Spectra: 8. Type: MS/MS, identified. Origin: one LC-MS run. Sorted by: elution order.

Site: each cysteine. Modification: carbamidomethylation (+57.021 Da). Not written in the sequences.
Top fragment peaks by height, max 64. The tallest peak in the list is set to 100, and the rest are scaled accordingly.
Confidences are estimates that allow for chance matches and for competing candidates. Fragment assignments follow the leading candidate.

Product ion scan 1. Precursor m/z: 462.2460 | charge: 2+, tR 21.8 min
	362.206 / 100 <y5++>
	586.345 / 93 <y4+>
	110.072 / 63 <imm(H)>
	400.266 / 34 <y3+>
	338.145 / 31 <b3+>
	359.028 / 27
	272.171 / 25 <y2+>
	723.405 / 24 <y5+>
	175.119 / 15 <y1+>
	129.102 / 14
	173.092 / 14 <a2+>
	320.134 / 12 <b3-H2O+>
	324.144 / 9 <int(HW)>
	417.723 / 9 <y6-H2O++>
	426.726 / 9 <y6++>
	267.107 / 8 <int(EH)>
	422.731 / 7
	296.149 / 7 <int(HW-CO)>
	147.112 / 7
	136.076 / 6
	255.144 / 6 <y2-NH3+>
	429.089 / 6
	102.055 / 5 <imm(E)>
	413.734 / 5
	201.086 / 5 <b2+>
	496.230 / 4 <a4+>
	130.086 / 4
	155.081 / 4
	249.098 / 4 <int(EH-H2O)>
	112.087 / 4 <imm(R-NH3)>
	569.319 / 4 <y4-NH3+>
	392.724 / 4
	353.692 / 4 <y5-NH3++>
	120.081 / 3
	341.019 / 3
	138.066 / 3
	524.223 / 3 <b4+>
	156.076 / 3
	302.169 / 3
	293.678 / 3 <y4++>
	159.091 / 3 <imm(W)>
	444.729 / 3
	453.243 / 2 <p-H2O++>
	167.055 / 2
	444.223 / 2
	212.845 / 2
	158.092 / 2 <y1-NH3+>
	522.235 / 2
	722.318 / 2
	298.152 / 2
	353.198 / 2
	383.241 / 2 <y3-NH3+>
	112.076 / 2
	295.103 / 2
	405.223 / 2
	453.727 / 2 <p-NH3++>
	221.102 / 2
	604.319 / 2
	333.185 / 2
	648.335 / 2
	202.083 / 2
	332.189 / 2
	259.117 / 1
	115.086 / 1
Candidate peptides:
1) AEHWKPR (99%)
Source protein: Pre-B-cell leukemia transcription factor-interacting protein 1 (Pbxip1, Q3TVI8); Measured neutral mass: 922.477 Da

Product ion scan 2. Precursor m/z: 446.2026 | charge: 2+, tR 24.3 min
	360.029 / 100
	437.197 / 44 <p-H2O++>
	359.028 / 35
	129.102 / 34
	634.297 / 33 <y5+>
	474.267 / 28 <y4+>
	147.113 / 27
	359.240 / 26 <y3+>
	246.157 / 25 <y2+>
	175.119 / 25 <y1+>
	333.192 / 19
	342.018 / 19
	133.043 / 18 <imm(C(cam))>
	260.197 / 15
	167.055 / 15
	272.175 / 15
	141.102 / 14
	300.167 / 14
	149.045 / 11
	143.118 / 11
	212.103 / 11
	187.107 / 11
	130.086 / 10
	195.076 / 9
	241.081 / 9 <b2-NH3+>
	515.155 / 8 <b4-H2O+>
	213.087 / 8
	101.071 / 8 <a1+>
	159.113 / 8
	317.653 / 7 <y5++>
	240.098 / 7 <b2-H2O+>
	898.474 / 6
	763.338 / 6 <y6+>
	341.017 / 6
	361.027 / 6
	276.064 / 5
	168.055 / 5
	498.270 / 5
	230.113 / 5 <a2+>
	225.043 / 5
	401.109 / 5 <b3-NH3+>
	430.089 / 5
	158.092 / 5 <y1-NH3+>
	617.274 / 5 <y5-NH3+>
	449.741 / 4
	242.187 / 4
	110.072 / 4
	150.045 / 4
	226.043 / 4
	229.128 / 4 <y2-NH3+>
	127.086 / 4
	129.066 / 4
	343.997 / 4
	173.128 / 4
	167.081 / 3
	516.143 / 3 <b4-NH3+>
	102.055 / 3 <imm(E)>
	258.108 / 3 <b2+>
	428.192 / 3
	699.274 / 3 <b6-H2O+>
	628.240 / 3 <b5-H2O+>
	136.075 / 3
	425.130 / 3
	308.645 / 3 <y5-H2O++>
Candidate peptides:
1) QECDIAR (99%)
Source protein: Junctophilin-1 (Jph1, Q9ET80); Measured neutral mass: 890.391 Da

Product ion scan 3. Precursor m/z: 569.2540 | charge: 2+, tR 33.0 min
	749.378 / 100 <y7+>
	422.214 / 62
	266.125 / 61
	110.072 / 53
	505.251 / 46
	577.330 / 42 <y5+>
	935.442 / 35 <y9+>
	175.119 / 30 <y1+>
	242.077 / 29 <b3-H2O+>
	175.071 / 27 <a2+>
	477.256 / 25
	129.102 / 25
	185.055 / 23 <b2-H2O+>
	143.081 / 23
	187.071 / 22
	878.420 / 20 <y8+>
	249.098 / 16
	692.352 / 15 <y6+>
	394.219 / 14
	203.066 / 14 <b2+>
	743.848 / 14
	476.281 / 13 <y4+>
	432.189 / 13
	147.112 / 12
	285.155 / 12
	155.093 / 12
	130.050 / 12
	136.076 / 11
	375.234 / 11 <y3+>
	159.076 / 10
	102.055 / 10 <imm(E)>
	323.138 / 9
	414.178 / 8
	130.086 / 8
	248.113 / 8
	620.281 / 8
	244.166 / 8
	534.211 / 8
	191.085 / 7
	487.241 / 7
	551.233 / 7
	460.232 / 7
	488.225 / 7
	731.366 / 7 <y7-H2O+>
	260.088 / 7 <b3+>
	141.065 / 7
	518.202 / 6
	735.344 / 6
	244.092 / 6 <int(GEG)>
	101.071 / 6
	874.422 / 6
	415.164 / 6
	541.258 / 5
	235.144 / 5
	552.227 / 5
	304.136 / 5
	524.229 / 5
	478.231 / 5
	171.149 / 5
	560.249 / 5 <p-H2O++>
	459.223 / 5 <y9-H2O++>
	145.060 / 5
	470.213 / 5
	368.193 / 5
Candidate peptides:
1) DSGEGDTTSLR (99%)
Source protein: Ankyrin-1 (Ank1, Q02357); Measured neutral mass: 1136.493 Da

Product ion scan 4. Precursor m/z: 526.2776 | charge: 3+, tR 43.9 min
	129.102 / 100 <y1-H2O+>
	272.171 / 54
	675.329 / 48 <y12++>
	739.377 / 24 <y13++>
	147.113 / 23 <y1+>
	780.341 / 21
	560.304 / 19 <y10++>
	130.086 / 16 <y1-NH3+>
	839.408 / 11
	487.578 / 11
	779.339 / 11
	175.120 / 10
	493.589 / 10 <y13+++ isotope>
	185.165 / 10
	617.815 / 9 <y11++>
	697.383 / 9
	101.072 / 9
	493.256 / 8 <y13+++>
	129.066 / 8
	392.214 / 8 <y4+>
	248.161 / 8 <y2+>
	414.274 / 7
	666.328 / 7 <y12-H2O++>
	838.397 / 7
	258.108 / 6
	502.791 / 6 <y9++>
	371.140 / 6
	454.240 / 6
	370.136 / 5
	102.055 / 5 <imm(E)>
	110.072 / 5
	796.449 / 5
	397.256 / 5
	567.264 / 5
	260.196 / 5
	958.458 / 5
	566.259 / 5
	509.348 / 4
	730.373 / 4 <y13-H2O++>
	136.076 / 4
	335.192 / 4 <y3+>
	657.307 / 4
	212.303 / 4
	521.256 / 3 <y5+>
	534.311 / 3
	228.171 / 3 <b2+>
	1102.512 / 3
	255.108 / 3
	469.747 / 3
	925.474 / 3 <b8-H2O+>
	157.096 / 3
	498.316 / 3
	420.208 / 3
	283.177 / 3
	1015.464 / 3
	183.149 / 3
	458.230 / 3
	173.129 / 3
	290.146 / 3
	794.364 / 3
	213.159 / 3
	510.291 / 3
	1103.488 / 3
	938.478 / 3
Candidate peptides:
1) VKDDDRITLEGSTK (99%)
Source protein: Sodium channel regulatory subunit beta-4 (Scn4b, Q7M729); Measured neutral mass: 1575.811 Da

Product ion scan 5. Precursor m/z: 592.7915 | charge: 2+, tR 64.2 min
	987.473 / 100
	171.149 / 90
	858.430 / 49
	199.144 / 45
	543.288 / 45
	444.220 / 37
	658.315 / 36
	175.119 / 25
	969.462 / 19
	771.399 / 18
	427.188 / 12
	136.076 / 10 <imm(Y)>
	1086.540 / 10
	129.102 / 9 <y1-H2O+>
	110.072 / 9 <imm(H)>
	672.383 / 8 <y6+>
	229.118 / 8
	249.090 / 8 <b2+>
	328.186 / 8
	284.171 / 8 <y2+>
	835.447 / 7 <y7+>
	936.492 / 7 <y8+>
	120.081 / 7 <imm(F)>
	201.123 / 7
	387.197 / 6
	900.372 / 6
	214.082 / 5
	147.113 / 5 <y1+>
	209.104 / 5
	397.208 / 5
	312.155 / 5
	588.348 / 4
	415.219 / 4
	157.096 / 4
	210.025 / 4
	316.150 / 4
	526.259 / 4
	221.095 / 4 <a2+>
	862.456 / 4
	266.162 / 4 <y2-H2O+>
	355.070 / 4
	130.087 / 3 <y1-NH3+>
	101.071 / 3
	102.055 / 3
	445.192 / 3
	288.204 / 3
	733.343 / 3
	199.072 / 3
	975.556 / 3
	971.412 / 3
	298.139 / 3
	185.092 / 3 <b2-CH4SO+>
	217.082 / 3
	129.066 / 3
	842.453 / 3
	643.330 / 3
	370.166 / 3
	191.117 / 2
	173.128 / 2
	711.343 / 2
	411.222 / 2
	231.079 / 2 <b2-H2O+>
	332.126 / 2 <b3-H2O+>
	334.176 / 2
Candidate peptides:
1) M(+15.99)TTYGAFLHK (90%)
Source protein: Voltage-dependent L-type calcium channel subunit alpha-1S (Cacna1s, Q02789); Measured neutral mass: 1183.568 Da
Looks chimeric with: VVESLDVGPDR/2 at m/z 593.31, with 175.119 y1+ | 199.144 b2+ | 328.186 b3+ | 387.197 y3+ | 415.219 b4+ | 444.220 y4+ | 543.288 y5+ | 643.330 b6+ | 658.315 y6+ | 771.399 y7+ | 858.430 y8+ | 987.473 y9+ | 1086.540 y10+

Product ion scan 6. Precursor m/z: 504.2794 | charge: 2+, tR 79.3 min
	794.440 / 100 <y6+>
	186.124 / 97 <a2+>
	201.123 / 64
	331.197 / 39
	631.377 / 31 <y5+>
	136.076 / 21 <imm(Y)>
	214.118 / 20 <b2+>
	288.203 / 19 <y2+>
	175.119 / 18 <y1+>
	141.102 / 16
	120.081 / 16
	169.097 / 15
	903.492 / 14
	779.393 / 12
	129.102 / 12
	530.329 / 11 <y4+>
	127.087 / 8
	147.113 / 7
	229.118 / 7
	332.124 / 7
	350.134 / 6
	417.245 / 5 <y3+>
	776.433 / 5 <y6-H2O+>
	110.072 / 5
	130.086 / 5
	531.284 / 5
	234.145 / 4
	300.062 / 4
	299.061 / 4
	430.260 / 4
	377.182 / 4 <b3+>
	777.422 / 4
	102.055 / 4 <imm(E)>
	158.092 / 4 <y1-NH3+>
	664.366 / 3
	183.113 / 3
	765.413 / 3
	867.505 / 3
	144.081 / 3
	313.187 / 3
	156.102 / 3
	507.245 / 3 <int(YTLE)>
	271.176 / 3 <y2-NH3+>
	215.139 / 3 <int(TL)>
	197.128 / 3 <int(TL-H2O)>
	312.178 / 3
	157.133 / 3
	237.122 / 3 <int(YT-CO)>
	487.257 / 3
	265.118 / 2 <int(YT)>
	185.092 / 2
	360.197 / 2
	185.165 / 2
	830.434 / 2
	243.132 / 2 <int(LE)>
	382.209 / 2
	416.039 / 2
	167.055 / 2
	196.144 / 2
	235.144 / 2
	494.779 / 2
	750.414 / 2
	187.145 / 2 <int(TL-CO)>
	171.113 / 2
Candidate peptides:
1) NVYTLEIR (99%)
Source protein: Titin (Ttn, A2ASS6); Measured neutral mass: 1006.544 Da

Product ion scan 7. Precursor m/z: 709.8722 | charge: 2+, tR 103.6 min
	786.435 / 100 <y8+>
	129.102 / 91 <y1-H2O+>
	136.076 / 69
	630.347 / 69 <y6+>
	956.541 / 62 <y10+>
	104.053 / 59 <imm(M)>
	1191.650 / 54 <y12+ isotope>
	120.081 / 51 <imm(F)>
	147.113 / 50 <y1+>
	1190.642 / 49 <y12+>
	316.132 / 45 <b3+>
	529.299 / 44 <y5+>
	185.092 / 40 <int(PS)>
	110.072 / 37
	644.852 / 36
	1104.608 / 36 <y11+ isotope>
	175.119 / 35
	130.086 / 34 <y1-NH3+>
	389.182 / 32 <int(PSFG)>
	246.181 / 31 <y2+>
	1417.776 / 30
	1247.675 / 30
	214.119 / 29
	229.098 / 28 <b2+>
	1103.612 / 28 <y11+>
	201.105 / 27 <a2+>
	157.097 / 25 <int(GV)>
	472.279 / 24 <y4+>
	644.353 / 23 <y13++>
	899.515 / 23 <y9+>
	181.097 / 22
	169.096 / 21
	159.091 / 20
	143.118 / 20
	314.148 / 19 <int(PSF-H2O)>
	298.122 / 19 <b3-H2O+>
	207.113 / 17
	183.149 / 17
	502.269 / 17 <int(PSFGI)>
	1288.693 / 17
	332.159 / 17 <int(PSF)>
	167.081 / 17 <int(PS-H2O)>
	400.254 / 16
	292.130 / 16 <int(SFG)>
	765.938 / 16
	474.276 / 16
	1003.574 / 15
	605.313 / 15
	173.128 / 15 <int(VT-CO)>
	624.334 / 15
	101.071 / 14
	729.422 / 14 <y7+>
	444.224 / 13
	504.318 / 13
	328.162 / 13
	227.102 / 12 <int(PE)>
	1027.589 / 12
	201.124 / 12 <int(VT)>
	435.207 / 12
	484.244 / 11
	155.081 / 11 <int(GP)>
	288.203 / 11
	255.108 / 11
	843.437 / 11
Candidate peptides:
1) MPSFGIGVTGPEVK (99%)
Source protein: Periaxin (Prx, A0A5F8MQ58); Measured neutral mass: 1417.730 Da

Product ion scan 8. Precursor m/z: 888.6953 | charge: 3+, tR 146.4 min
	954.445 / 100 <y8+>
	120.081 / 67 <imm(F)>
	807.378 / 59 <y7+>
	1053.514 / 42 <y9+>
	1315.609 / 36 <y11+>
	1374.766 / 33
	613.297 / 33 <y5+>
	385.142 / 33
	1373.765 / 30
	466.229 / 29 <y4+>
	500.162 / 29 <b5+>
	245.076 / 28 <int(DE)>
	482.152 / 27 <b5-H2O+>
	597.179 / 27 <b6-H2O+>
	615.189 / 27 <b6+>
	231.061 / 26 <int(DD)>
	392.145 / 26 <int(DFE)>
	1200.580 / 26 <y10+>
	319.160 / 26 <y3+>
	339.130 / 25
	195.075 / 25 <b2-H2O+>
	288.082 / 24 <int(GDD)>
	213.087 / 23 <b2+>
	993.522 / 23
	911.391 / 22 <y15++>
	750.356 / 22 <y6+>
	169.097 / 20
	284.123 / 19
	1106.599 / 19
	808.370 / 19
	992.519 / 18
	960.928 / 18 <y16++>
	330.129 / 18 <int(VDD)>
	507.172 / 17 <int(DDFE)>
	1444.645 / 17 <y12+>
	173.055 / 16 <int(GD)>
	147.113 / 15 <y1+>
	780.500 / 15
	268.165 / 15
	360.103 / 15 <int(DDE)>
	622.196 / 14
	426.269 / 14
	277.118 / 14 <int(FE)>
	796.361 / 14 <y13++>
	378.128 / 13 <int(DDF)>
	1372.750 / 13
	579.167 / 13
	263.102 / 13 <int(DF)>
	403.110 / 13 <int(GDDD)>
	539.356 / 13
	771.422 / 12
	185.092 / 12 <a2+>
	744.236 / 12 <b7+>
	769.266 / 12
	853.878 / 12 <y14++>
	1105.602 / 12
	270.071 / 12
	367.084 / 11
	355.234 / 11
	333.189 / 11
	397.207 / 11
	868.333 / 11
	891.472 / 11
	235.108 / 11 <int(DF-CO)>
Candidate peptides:
1) (-17.03)-QTGDDDEVDDFEDFVFGHFFGDK (99%)
Source protein: Pre-B-cell leukemia transcription factor-interacting protein 1 (Pbxip1, Q3TVI8); Measured neutral mass: 2663.064 Da
Looks chimeric with: IAVALAVAAIPEGLPAVITTCLALGTR/3 at m/z 887.85, with 333.189 y3+ | 355.234 b4+ | 539.356 b6+ | 780.500 b9+ | 891.472 y8+ | 992.519 y9+ | 1105.602 y10+

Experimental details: The sample material stems from Mus musculus. The sample: genotype: wild type; material: skeletal muscle; extract: integral membrane fraction (carbonate-extracted); time: adult. Proteins were digested with trypsin.